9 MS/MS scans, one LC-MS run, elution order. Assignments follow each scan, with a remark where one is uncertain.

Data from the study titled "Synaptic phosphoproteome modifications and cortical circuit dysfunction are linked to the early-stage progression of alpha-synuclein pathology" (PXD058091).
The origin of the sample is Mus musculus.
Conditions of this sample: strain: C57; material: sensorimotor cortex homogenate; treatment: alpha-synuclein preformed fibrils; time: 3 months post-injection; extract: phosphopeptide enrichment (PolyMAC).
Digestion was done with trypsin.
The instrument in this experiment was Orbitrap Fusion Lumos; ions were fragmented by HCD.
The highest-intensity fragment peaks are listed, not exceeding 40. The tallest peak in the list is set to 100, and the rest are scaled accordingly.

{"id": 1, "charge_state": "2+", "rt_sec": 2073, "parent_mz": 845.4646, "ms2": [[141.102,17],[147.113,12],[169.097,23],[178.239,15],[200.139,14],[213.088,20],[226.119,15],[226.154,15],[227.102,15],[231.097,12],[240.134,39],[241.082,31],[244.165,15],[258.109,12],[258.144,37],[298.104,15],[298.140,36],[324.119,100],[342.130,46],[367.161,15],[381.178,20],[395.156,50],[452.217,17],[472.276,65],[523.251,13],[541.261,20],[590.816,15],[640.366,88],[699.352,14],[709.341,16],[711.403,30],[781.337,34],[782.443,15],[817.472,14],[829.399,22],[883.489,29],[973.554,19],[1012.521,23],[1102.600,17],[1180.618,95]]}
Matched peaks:
y1: 147.113
b3-H2O: 240.134
b3: 258.144
b7-H2O: 699.352
y8: 817.472
y10: 973.554
y11: 1102.600
Rank 1: GLSMAKEGVVAAAEKTK
P(correct): 0.90

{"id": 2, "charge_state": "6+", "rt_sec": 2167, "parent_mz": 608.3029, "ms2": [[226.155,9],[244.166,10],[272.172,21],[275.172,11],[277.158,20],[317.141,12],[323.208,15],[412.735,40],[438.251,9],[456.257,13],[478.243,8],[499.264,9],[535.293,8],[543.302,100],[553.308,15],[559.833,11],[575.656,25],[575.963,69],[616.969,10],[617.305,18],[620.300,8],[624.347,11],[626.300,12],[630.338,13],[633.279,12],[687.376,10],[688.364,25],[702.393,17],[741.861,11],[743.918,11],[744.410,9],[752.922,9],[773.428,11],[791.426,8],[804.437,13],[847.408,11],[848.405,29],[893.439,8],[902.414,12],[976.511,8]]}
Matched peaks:
y2: 272.172
y5 2+: 277.158
y4: 456.257
b5: 499.264
y5-H2O: 535.293
y5: 553.308
y15-H2O 2+: 743.918
y15-NH3 2+: 744.410
y15 2+: 752.922
Rank 1: ARPSSPSTTWHRPAS[+79.9663]PC[+57.0215]PSPGPGHALPPKPPSPR
P(correct): 0.20
Alternative assignments: ARPSSPSTTWHRPASPC[+57.0215]PS[+79.9663]PGPGHALPPKPPSPR (prob. 0.15); ARPSSPS[+79.9663]TTWHRPASPC[+57.0215]PSPGPGHALPPKPPSPR (prob. 0.10)
Positional isomers that this scan does not fully resolve.

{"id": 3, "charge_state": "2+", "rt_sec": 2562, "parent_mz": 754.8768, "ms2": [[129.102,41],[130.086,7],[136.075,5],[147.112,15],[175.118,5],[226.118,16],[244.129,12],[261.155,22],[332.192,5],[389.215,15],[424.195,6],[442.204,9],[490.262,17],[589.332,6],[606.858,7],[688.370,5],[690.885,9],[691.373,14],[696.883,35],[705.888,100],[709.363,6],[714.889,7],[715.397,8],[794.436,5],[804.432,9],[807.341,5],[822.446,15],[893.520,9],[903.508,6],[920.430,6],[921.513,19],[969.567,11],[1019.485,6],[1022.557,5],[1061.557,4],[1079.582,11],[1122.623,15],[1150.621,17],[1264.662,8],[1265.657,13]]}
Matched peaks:
y1-H2O: 129.102
y1-NH3: 130.086
y1: 147.112
y2-NH3: 244.129
y2: 261.155
y3: 332.192
y4: 389.215
b4-H3PO4: 442.204
y5: 490.262
y6: 589.332
y12 2+: 606.858
precursor-H3PO4 2+: 705.888
b7-H3PO4: 709.363
b7: 807.341
b8-H3PO4: 822.446
b8: 920.430
b9-H3PO4: 921.513
y10: 969.567
b9: 1019.485
b10-H3PO4: 1022.557
b11-H3PO4: 1079.582
b12-H3PO4: 1150.621
b13-H3PO4: 1264.662
Rank 1: [+42.0106]-SS[+79.9663]SRPVALVTGANK
P(correct): 0.70
Alternative assignments: [+42.0106]-S[+79.9663]SSRPVALVTGANK (prob. 0.20); [+42.0106]-SSS[+79.9663]RPVALVTGANK (prob. 0.05)
Positional isomers that this scan does not fully resolve.

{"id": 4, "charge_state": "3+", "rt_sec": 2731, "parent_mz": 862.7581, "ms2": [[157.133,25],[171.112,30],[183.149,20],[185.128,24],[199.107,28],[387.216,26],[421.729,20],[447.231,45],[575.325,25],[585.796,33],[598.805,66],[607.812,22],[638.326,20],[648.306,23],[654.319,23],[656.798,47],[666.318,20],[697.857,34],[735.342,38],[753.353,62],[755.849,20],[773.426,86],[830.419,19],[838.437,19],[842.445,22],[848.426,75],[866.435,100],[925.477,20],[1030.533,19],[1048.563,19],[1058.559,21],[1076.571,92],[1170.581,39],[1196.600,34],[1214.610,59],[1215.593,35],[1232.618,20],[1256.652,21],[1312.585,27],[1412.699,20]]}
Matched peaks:
a2: 157.133
internal PT-CO: 171.112
b2: 185.128
internal PT: 199.107
y7 2+: 387.216
y8-H3PO4 2+: 421.729
y4: 447.231
y5: 575.325
y12-H3PO4 2+: 607.812
a6: 638.326
b6-H2O: 648.306
y12 2+: 656.798
b6: 666.318
b7-H2O: 735.342
b7: 753.353
y14 2+: 755.849
y7: 773.426
a8: 838.437
y8-H3PO4: 842.445
b8-H2O: 848.426
b8: 866.435
y10-H3PO4: 1030.533
b10-H2O: 1058.559
b10: 1076.571
y12-H3PO4: 1214.610
b12-H2O: 1256.652
y12: 1312.585
y14-H3PO4: 1412.699
Rank 1: ALEQSHSLPLPTPSSTS[+79.9663]PTKGNTR
P(correct): 0.90

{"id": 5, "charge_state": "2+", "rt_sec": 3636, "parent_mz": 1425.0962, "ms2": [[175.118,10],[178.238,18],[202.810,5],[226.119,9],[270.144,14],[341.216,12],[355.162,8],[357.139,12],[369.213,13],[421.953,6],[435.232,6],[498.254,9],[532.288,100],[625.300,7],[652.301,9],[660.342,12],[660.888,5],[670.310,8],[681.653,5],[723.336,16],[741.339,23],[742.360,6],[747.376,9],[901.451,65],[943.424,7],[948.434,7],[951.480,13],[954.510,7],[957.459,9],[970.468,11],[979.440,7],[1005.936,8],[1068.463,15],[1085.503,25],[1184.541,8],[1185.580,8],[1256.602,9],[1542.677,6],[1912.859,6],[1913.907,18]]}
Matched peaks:
y1: 175.118
internal QP: 226.119
b3-H3PO4: 270.144
internal PGSD: 357.139
b4-H3PO4: 369.213
y3: 435.232
b5-H3PO4: 498.254
y4: 532.288
y5: 660.342
b7-H3PO4: 670.310
b8-H3PO4: 741.339
y6: 747.376
y8: 901.451
y9-H3PO4: 970.468
y19 2+: 1005.936
y9: 1068.463
y10-H3PO4: 1085.503
Rank 1: TVS[+79.9663]VEGDAPGSDLSTAVDS[+79.9663]PGSQPPYR
P(correct): 0.60
Alternative assignments: T[+79.9663]VSVEGDAPGSDLSTAVDS[+79.9663]PGSQPPYR (prob. 0.25)
Positional isomers that this scan does not fully resolve.

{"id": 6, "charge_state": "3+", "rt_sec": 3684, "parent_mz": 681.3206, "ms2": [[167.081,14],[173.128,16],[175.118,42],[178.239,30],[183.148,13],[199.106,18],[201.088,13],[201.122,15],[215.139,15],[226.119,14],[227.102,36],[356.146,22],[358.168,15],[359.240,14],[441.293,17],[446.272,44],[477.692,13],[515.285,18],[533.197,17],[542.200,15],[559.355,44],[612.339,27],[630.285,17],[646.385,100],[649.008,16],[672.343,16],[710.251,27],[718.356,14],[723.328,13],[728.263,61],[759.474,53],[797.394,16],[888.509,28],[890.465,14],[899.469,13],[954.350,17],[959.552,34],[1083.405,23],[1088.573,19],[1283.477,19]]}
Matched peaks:
internal LS-CO: 173.128
y1: 175.118
internal EP-CO: 199.106
internal EA: 201.088
internal LS: 201.122
internal EP: 227.102
internal EPE: 356.146
y3: 359.240
y4: 446.272
b9-H2O 2+: 533.197
b9 2+: 542.200
y5: 559.355
b6-H3PO4: 630.285
y6: 646.385
b6-H2O: 710.251
b6: 728.263
y7: 759.474
y8: 888.509
b8: 954.350
y9: 959.552
b9: 1083.405
b11: 1283.477
Rank 1: SRS[+79.9663]TSEPEEAELSLSLAR
P(correct): 0.45
Alternative assignments: SRST[+79.9663]SEPEEAELSLSLAR (prob. 0.30); S[+79.9663]RSTSEPEEAELSLSLAR (prob. 0.15); SRSTS[+79.9663]EPEEAELSLSLAR (prob. 0.10)
Positional isomers that this scan does not fully resolve.

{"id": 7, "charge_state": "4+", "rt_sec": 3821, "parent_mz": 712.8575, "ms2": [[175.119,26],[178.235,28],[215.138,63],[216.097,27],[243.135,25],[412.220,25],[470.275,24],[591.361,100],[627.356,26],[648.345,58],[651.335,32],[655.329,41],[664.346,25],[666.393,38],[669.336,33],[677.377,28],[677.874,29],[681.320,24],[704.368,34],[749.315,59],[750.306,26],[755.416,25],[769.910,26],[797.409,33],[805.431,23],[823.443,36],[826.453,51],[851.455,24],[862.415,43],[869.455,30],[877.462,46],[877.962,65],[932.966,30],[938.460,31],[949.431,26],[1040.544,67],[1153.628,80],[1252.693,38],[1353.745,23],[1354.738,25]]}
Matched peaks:
internal SQ: 216.097
y6: 627.356
b6-H3PO4: 669.336
y13 2+: 677.377
y13 2+ M+1: 677.874
b6-H2O: 749.315
y7: 755.416
y15 2+: 769.910
y16 2+: 805.431
y8: 826.453
b8-H3PO4: 869.455
y18 2+: 877.462
y18 2+ M+1: 877.962
y19-NH3 2+: 932.966
b8-H2O: 949.431
y10: 1040.544
y11: 1153.628
y12: 1252.693
y13: 1353.745
y13 M+1: 1354.738
Rank 1: WRS[+79.9663]LGSLSQGSANATVLDVAQTGGHKK
P(correct): 0.55
Alternative assignments: WRSLGS[+79.9663]LSQGSANATVLDVAQTGGHKK (prob. 0.30)
Positional isomers that this scan does not fully resolve.

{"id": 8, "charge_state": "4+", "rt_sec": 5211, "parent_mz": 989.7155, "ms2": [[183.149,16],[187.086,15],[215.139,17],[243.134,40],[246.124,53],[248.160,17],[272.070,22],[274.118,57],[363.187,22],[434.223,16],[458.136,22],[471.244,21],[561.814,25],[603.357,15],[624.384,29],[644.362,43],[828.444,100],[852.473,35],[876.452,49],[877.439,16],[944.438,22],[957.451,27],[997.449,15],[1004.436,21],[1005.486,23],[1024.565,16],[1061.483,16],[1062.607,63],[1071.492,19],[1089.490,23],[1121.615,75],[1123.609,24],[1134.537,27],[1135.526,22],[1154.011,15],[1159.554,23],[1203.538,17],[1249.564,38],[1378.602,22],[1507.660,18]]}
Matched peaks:
a2: 246.124
b2: 274.118
y3: 363.187
y4: 434.223
y6: 644.362
y8: 828.444
y10: 1024.565
y11: 1121.615
b10: 1159.554
Rank 1: SWASLFHDSKPSASSPMAYVETKC[+57.0215]S[+79.9663]PPVPSPLASEK
P(correct): 0.35
Alternative assignments: SWASLFHDSKPSASS[+79.9663]PMAYVETKC[+57.0215]SPPVPSPLASEK (prob. 0.25); SWASLFHDSKPSAS[+79.9663]SPMAYVETKC[+57.0215]SPPVPSPLASEK (prob. 0.10); SWASLFHDSKPSASSPMAY[+79.9663]VETKC[+57.0215]SPPVPSPLASEK (prob. 0.05)
Positional isomers that this scan does not fully resolve.

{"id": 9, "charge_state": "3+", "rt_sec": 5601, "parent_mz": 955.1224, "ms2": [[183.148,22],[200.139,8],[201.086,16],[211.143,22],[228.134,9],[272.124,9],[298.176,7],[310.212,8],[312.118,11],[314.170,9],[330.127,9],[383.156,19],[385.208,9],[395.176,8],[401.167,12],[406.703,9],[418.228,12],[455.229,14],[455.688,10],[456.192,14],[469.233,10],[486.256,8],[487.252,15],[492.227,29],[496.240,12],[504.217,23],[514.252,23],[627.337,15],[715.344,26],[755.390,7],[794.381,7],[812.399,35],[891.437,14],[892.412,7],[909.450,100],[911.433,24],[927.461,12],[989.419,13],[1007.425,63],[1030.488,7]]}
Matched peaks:
internal PI-CO: 183.148
b2: 201.086
internal PI: 211.143
internal AEA: 272.124
internal SPI: 298.176
internal PIV: 310.212
b3-H2O: 312.118
internal EAL: 314.170
b3: 330.127
b4-H2O: 383.156
internal AEAL: 385.208
b4: 401.167
y8-H3PO4 2+: 406.703
y4: 418.228
y9-H3PO4 2+: 455.229
y8 2+: 455.688
a5: 486.256
y5-H3PO4: 487.252
b5-H2O: 496.240
y9 2+: 504.217
b5: 514.252
b6: 627.337
y7-H3PO4: 715.344
b7: 755.390
y8-H3PO4: 812.399
y9-H3PO4: 909.450
y9-H2O: 989.419
y9: 1007.425
b10: 1030.488
Rank 1: EAEALLQSMGLTTDSPIVPPPMS[+79.9663]PSSK
P(correct): 0.90